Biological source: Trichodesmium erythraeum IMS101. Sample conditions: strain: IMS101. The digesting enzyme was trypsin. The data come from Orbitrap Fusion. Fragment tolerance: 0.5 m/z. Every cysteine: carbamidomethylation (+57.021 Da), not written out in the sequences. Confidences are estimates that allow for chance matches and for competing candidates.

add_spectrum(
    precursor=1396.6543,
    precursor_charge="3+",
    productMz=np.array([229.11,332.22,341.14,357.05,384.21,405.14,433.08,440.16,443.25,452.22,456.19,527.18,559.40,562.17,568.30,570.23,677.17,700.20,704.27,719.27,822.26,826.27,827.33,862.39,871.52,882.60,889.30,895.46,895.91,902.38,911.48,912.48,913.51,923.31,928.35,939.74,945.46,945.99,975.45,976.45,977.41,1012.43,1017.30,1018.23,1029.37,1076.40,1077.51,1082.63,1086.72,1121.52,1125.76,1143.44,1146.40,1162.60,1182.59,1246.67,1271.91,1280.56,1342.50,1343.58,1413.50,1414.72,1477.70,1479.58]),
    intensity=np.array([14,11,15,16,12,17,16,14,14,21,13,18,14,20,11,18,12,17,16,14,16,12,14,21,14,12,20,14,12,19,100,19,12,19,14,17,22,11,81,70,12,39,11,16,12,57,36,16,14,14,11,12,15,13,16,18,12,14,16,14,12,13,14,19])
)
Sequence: DM[Oxidation]GIEDPDKVYNAEELASGETVLFAACGITPGTLM[Oxidation]EGVR [highly likely, 85%]
Modified residues: oxidation on M2 and oxidation on M35
Molecular formula: C178H283N45O65S3
Matched intensity: 24%
Bonds covered: 9 of 38
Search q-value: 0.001
From protein: D-fructose 1,6-bisphosphatase class 2/sedoheptulose 1,7-bisphosphatase (Tery_0948, Q117I5)
Residues: 269-307
Stretches of unproven order: D1-I4, P7-D8, V10-A25, A26-C27, G28-I29, P31-R39
Ion assignments:
405.14: a4
433.08: b4
562.17: b5
677.17: b6
889.30: b8
975.45: y9
1017.30: b9
1076.40: y10
1077.51: y10 isotope
1246.67: y12
1477.70: y14